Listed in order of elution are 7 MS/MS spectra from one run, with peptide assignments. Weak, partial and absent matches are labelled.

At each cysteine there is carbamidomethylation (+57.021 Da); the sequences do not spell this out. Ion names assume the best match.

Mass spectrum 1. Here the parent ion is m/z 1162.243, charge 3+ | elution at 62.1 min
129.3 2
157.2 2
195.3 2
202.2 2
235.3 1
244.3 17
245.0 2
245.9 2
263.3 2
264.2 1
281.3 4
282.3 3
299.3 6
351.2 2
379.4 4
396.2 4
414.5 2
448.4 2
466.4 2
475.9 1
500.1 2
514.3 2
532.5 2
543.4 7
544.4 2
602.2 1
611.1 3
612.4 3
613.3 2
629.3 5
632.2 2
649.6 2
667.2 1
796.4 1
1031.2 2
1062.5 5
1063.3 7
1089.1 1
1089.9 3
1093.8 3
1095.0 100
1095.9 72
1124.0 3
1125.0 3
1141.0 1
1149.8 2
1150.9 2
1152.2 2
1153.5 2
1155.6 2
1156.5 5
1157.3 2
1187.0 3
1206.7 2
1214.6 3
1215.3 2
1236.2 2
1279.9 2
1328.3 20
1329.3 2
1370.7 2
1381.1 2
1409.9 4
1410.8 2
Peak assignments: 1095.0 y34³⁺ | 1328.3 y28²⁺ | 244.3 y2 | 543.4 y5 | 299.3 b3 | 1409.9 y29²⁺ | 396.2 b4 | 281.3 b3-H2O | 414.5 y4 | 1279.9 y27²⁺ | 544.4 y5 13C
Ranking:
1) NSPPPSSYPSVEN(+0.98)TGGAVAGPHPGGSLLPTDEGLPK (confidence 0.55)
2) NSPPPSSYPSVENTGGAVAGPHPGGSLLPTDEGLPK picked at isotope +1 (confidence 0.15)
Deamidation and a 13C precursor both add about 1 Da.

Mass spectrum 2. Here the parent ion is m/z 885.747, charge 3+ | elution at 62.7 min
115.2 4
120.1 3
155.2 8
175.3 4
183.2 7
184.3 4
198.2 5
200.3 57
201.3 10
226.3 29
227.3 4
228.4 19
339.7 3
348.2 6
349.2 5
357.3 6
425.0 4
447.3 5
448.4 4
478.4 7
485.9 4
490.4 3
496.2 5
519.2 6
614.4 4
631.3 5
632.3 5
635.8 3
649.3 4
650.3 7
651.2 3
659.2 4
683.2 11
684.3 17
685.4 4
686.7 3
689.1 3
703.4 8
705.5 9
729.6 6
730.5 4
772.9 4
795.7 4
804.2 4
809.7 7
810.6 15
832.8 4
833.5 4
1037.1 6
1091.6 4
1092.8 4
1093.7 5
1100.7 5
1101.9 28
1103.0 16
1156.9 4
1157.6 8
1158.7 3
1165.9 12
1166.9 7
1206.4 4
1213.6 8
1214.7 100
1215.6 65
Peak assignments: 1214.7 y20²⁺ | 200.3 a2 | 1101.9 y18²⁺ | 228.4 b2 | 1165.9 y19²⁺ | 175.3 y1 | 490.4 y4 | 120.1 immonium F
Ranking:
1) NIPQMSFDDTEREPEQTFSLN(+0.98)R (confidence 0.15)
2) NIPQMSFDDTEREPEQTFSLNR picked at isotope +1 (confidence 0.10)

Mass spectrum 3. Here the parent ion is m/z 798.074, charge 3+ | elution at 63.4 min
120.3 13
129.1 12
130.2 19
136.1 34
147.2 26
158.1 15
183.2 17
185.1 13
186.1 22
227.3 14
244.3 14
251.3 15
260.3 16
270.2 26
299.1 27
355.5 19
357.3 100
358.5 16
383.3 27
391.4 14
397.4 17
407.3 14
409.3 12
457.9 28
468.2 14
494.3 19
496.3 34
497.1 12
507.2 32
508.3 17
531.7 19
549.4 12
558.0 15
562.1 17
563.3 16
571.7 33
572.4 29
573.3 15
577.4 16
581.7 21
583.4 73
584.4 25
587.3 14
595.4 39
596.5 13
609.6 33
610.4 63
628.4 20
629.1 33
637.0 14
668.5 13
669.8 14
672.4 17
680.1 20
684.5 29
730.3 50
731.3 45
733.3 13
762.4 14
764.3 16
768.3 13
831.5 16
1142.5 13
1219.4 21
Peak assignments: 357.3 y3 | 583.4 y5 | 730.3 y6 | 136.1 immonium Y | 571.7 b10²⁺ | 507.2 b9²⁺ | 684.5 b6 | 457.9 b8²⁺ | 299.1 b3 | 147.2 y1 | 584.4 y5 13C | 186.1 b2 | 628.4 b11²⁺ | 130.2 y1-NH3 | 831.5 b14²⁺ | 260.3 y2 | 158.1 a2 | 1142.5 b10 | 129.1 y1-H2O | 409.3 b4-H2O
Ranking:
1) NALKQETEVELYNEFPEPIK picked at isotope +1 (confidence 0.80)
2) NALKQETEVELYN(+0.98)EFPEPIK (confidence 0.10)
Deamidation and a 13C precursor both add about 1 Da.

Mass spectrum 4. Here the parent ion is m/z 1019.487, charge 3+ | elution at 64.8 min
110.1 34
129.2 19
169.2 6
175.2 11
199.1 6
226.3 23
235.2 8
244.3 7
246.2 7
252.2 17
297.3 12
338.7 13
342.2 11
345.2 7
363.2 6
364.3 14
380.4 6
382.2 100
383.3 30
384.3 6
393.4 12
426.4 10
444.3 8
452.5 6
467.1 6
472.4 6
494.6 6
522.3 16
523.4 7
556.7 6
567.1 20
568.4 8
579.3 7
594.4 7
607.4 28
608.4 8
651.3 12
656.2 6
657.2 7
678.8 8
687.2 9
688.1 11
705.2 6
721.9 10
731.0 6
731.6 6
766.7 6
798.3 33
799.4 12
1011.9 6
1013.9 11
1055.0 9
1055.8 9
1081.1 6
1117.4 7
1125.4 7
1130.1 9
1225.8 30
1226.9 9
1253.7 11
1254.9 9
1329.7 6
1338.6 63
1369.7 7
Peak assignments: 382.2 b3 | 110.1 immonium H | 798.3 y6 | 1225.8 y21²⁺ | 383.3 b3 13C | 607.4 b5 | 522.3 y4 | 364.3 b3-H2O | 393.4 y3 | 799.4 y6 13C | 651.3 y5 | 1013.9 precursor-H2O³⁺ | 175.2 y1 | 721.9 b13-H2O²⁺ | 687.2 b12²⁺ or b6-NH3 | 1055.0 y18²⁺ | 1130.1 b20²⁺ | 608.4 b5 13C | 1369.7 y11 | 579.3 a5 | 246.2 y2 | 731.0 b13²⁺
Ranking:
1) LMHPQPEDPAKESVQDEN(+0.98)LVFEEFAR (confidence 0.75)
2) LMHPQPEDPAKESVQ(+0.98)DENLVFEEFAR (confidence 0.05)
These differ only in where the modification sits.

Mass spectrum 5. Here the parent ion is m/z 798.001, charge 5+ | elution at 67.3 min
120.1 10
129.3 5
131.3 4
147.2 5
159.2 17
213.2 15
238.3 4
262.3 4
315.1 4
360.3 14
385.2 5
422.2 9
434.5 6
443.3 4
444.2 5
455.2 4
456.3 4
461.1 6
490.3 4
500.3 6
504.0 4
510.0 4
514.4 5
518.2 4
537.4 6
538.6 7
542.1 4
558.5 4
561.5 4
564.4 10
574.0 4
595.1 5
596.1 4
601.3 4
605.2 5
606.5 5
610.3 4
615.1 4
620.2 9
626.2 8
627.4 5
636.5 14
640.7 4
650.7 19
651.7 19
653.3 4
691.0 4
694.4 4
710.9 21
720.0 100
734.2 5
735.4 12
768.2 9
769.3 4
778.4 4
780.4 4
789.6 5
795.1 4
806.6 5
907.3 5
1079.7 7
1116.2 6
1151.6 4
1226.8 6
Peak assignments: 720.0 b20³⁺ | 650.7 b12²⁺ or y12²⁺ | 159.2 immonium W | 564.4 b5 | 120.1 immonium F | 768.2 y14²⁺ or y20³⁺ | 620.2 y6 | 434.5 y4 | 147.2 y1
Ranking:
1) KVQHAPPEMGPQPSAEASWQFFM(+15.99)SDKPLNLSVSLSK picked at isotope +1 (confidence 0.35)
2) KVQHAPPEMGPQPSAEASWQ(+0.98)FFM(+15.99)SDKPLNLSVSLSK (confidence 0.20)
3) KVQHAPPEMGPQPSAEASWQFFM(+15.99)SDKPLN(+0.98)LSVSLSK (confidence 0.20)
4) KVQHAPPEMGPQPSAEASWQ(+0.98)FFMSDKP(+15.99)LNLSVSLSK (confidence 0.10)

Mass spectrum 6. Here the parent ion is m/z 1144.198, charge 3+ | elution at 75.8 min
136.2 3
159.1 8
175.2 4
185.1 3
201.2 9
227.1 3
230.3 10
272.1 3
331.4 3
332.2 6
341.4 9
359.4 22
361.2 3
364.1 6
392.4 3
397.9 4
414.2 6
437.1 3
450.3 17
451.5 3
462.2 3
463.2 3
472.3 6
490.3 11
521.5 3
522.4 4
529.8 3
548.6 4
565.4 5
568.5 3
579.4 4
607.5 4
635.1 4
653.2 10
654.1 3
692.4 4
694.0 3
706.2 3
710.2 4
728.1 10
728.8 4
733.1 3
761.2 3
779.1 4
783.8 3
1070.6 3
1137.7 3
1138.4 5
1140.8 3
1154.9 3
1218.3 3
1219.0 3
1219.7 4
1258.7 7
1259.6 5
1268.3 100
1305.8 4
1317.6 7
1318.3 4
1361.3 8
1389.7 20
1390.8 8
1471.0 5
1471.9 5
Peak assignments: nothing assigned
Ranking: no peptide assigned

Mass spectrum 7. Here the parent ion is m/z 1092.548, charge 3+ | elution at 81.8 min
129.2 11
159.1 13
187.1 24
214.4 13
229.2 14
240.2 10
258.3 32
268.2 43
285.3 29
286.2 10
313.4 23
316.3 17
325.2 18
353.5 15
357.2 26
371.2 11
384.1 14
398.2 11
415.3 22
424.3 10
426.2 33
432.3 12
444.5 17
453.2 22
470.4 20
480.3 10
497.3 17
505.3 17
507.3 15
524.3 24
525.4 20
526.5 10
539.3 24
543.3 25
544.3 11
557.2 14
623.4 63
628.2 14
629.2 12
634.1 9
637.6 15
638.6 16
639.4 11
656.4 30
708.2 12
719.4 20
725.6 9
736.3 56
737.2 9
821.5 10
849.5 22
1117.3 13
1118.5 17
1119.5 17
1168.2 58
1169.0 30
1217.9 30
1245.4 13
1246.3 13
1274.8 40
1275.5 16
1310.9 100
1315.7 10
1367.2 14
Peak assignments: 1310.9 y23²⁺ | 623.4 y11²⁺ | 1168.2 y20²⁺ | 268.2 b3-H2O | 1274.8 y22²⁺ | 426.2 y7²⁺ | 258.3 a3 | 656.4 b6 | 1217.9 y21²⁺ | 543.3 b5 | 187.1 b2 | 415.3 b4 | 505.3 y4 | 1118.5 y19²⁺ | 1367.2 y24²⁺ | 159.1 a2 | 1245.4 y11 | 1246.3 y11 13C | 1117.3 y10 | 544.3 b5 13C | 129.2 y1-H2O | 634.1 y5
Ranking:
1) VSVEQIAN(+0.98)VVLYSSDYYVKPVASEETQEK (confidence 0.70)
2) VSVEQIANVVLYSSDYYVKPVASEETQEK picked at isotope +1 (confidence 0.10)
Deamidation and a 13C precursor both add about 1 Da.

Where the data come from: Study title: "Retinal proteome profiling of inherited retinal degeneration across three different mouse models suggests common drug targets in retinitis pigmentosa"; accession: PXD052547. This sample is of Mus musculus origin. The study profiles the retinal proteome of three inherited retinal degeneration mouse models (rd10, RhoP23H/WT and Rpe65 knockout) against age- and sex-matched wild-type mice to find shared disease pathways and drug targets in retinitis pigmentosa. Cohorts were raised at two institutions and measured in three facilities with data-dependent or data-independent acquisition. The runs here are P23H heterozygous retinas from one data-dependent acquisition cohort. Recorded for this sample: material: retina; genotype: RhoP23H/WT heterozygous; health: retinitis pigmentosa model (autosomal dominant). The digesting enzyme was trypsin. Run on Orbitrap Fusion Lumos, fragmented with HCD. MS2 resolution: low (0.5 m/z tolerance).